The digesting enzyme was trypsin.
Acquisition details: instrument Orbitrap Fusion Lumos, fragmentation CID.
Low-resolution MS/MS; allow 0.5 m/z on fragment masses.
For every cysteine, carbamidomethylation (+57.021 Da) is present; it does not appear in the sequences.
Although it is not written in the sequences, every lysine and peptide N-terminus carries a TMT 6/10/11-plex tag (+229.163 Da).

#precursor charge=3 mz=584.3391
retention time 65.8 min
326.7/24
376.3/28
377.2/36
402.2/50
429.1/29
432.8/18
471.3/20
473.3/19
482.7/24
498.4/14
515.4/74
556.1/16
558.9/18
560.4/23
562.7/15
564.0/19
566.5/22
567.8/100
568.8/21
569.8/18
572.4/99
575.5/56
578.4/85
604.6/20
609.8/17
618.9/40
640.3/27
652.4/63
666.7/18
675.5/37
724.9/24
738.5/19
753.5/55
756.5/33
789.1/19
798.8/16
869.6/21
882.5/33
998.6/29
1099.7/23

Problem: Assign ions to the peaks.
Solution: y3 at 402.2 | y4 at 515.4 | y5 at 652.4 | y6 at 753.5 | y6++ at 377.2 | y7 at 882.5 | b2 at 471.3 | b3 at 572.4 | b5 at 756.5 | b6 at 869.6 | b7 at 998.6 | b8 at 1099.7 | b9++ at 618.9 | b10++ at 675.5 | b11++ at 724.9 | b12++ at 789.1 | y7-H2O++ at 432.8 | b5-H2O at 738.5 | y5++ or y8-H2O+++ at 326.7 | y8++ or y4-NH3 at 498.4 | p-H2O+++ at 578.4

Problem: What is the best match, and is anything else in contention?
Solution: QITPSLETHLVQR, very high, 99%

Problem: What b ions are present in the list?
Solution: b2, b3, b5, b6, b7, b8, b9, b10, b11 and b12.

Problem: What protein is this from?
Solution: 5-taurinomethyluridine-[tRNA] synthase subunit MTO1, mitochondrial (MTO1, Q9Y2Z2), residues 414 to 426.

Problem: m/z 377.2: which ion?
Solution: The peak at m/z 377.2 is the ion y6++, which here means the last 6 residues (THLVQR), charge 2+.

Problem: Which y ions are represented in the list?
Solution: y3, y4, y5, y6 and y7.